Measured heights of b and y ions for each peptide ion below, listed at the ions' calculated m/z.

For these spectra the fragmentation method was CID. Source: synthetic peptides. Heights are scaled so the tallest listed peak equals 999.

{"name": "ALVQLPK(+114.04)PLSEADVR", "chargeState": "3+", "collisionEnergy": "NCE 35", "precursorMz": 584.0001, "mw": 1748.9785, "ions": [[185.128, 50, "b2"], [274.187, 100, "y2"], [284.197, 70, "b3"], [338.667, 20, "y6++"], [389.214, 30, "y3"], [395.209, 30, "y7++"], [412.255, 60, "b4"], [432.769, 60, "b7++"], [443.735, 290, "y8++"], [460.251, 80, "y4"], [481.295, 30, "b8++"], [525.340, 360, "b5"], [537.837, 60, "b9++"], [564.804, 180, "y9++"], [589.294, 20, "y5"], [613.330, 999, "y10++"], [622.392, 20, "b6"], [645.874, 30, "b11++"], [669.872, 290, "y11++"], [676.326, 150, "y6"], [681.393, 30, "b12++"], [733.902, 240, "y12++"], [738.906, 50, "b13++"], [783.436, 400, "y13++"], [788.441, 20, "b14++"], [789.410, 30, "y7"], [864.530, 150, "b7"], [886.463, 110, "y8"], [1074.667, 20, "b9"]]}

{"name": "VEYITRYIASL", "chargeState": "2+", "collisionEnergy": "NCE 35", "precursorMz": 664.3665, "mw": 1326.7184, "ions": [[219.134, 190, "y2"], [229.118, 80, "b2"], [290.171, 220, "y3"], [392.182, 90, "b3"], [403.255, 40, "y4"], [463.243, 20, "b7++"], [505.266, 130, "b4"], [519.785, 100, "b8++"], [550.311, 90, "y9++"], [555.303, 230, "b9++"], [566.318, 100, "y5"], [598.819, 490, "b10++"], [606.313, 60, "b5"], [614.832, 20, "y10++"], [722.420, 100, "y6"], [762.414, 170, "b6"], [823.467, 270, "y7"], [925.478, 190, "b7"], [936.551, 110, "y8"], [1038.562, 999, "b8"], [1099.615, 250, "y9"], [1109.599, 799, "b9"], [1196.631, 30, "b10"]]}

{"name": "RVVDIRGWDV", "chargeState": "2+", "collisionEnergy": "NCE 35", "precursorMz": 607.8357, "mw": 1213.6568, "ions": [[355.245, 20, "b3"], [370.232, 40, "b6++"], [398.743, 40, "b7++"], [470.272, 999, "b4"], [529.785, 10, "y9++"], [549.296, 999, "b9++"], [583.356, 30, "b5"], [745.399, 839, "y6"], [860.426, 20, "y7"], [959.495, 20, "y8"], [1058.563, 30, "y9"]]}

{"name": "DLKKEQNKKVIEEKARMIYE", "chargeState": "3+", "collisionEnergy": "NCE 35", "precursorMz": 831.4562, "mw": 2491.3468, "ions": [[311.124, 60, "y2"], [356.178, 30, "y5++"], [424.208, 10, "y3"], [455.744, 20, "y7++"], [485.308, 30, "b4"], [492.777, 40, "b8++"], [520.266, 20, "y8++"], [555.248, 30, "y4"], [556.825, 60, "b9++"], [584.787, 20, "y9++"], [606.359, 110, "b10++"], [614.351, 40, "b5"], [641.329, 50, "y10++"], [662.901, 150, "b11++"], [690.863, 60, "y11++"], [711.349, 110, "y5"], [727.422, 290, "b12++"], [742.409, 50, "b6"], [754.911, 60, "y12++"], [782.387, 999, "y6"], [818.958, 110, "y13++"], [856.452, 130, "b7"], [875.980, 40, "y14++"], [891.510, 50, "b15++"], [910.482, 100, "y7"], [940.009, 30, "y15++"], [969.560, 110, "b16++"], [984.547, 50, "b8"], [1004.530, 240, "y16++"], [1035.080, 80, "b17++"], [1039.524, 110, "y8"], [1068.578, 410, "y17++"], [1091.622, 320, "b18++"], [1112.642, 30, "b9"], [1132.625, 50, "y18++"], [1168.567, 100, "y9"], [1173.154, 90, "b19++"], [1211.711, 20, "b10"], [1281.651, 90, "y10"], [1324.795, 10, "b11"], [1380.719, 40, "y11"]]}